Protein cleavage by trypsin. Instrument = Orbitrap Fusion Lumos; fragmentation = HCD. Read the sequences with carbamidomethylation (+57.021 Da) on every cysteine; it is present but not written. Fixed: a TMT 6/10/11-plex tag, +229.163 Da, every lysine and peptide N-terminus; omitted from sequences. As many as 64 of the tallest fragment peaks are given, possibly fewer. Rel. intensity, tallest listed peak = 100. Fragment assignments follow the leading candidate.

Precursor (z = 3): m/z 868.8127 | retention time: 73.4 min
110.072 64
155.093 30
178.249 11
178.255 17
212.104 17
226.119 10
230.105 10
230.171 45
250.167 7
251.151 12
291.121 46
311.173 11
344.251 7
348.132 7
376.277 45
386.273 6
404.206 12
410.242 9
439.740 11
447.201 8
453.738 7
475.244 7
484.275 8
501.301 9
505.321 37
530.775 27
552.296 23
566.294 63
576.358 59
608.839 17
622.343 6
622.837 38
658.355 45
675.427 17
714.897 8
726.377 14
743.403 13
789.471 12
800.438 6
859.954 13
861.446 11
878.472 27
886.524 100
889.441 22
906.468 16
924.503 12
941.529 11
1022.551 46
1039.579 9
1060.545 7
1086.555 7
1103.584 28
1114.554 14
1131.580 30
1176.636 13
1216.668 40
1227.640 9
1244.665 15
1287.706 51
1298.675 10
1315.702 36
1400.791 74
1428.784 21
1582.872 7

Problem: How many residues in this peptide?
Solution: 19 residues.

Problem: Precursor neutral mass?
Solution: Neutral mass: 2603.416 Da; formula: (m/z − 1.00728) × 3.

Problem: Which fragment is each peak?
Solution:
  376.277 y1+ +K
  505.321 y2+ +E
  576.358 y3+ +A
  675.427 y4+ +V
  789.471 y5+ +N
  886.524 y6+ +P
  1039.579 y7+ +H(+15.99)
  1176.636 y8+ +H
  386.273 b1+ +R
  501.301 b2+ +D
  251.151 b2++
  743.403 b4+ +QN
  906.468 b5+ +Y
  453.738 b5++
  1060.545 b7+ +PG
  530.775 b7++
  1131.580 b8+ +A
  566.294 b8++
  1244.665 b9+ +I
  622.837 b9++
  1315.702 b10+ +A
  658.355 b10++
  1428.784 b11+ +I
  714.897 b11++
  859.954 b13++ +HH(+15.99)
  1022.551 y7-NH3+
  484.275 b2-NH3+
  726.377 b4-NH3+
  889.441 b5-NH3+
  1114.554 b8-NH3+
  1227.640 b9-NH3+
  1298.675 b10-NH3+
  878.472 a5+
  1103.584 a8+
  1216.668 a9+
  1287.706 a10+
  1400.791 a11+
  212.104 internal PN
  226.119 internal PGA
  291.121 internal HH(+15.99)
  311.173 internal PNV
  404.206 internal IHH(+15.99)
  410.242 internal PGAIA
  475.244 internal AIHH(+15.99)
  110.072 immonium H
  230.171 intact tag

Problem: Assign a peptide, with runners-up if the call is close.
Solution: RDQNYPGAIAIHH(+15.99)PNVAEK (85%); alternatively RDQNYPGAIAIH(+15.99)HPNVAEK (5%)
The fragments leave the site open.

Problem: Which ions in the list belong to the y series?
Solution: y1, y2, y3, y4, y5, y6, y7 and y8.